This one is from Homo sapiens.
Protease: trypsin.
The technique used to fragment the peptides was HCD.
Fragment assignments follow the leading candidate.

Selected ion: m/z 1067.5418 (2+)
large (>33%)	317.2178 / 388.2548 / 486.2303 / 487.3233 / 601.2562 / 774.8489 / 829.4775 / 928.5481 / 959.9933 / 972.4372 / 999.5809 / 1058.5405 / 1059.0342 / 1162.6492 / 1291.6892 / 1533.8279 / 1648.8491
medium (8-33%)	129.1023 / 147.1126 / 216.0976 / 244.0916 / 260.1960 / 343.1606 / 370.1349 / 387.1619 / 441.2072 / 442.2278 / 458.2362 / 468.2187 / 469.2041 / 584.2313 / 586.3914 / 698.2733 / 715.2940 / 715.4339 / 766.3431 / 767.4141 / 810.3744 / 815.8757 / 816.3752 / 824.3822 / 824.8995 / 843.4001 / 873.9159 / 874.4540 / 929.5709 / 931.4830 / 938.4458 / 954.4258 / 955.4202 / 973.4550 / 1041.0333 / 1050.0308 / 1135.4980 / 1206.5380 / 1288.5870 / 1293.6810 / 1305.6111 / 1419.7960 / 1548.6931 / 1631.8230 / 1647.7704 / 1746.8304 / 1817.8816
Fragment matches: 147.1126 is y1, 260.1960 is y2, 317.2178 is y3, 388.2548 is y4, 487.3233 is y5, 586.3914 is y6, 715.4339 is y7, 829.4775 is y8, 928.5481 is y9, 999.5809 is y10, 1162.6492 is y11, 1291.6892 is y12, 1419.7960 is y13, 1533.8279 is y14, 767.4141 is y14^2+, 1648.8491 is y15, 931.4830 is y17^2+, 959.9933 is y18^2+, 216.0976 is b2, 387.1619 is b4, 486.2303 is b5, 601.2562 is b6, 715.2940 is b7, 843.4001 is b8, 972.4372 is b9, 1135.4980 is b10, 1206.5380 is b11, 1305.6111 is b12, 1548.6931 is b14, 774.8489 is b14^2+, 1647.7704 is b15, 824.3822 is b15^2+, 1746.8304 is b16, 873.9159 is b16^2+, 1817.8816 is b17, 129.1023 is y1-H2O, 1631.8230 is y15-NH3, 370.1349 is b4-NH3, 468.2187 is b5-H2O, 469.2041 is b5-NH3, 584.2313 is b6-NH3, 698.2733 is b7-NH3, 954.4258 is b9-H2O, 955.4202 is b9-NH3, 1288.5870 is b12-NH3, 766.3431 is b14-NH3^2+, 815.8757 is b15-NH3^2+, 458.2362 is a5, 1058.5405 is precursor-H2O^2+, 1059.0342 is precursor-NH3^2+, 244.0916 is NE internal, 343.1606 is VNE internal, 442.2278 is VNEV internal, 816.3752 is b15-NH3^2+ M+1
What it could be:
* SQGNVDNKEYAVNEVVAGIK - almost certain
Modifications: none
Elemental formula: C91H148N26O33
Theoretical neutral mass: 2133.0702 Da
Error: -0.5 ppm
Explained intensity: 92%
Taxon: Homo sapiens
Order taken from the database: S1-Q2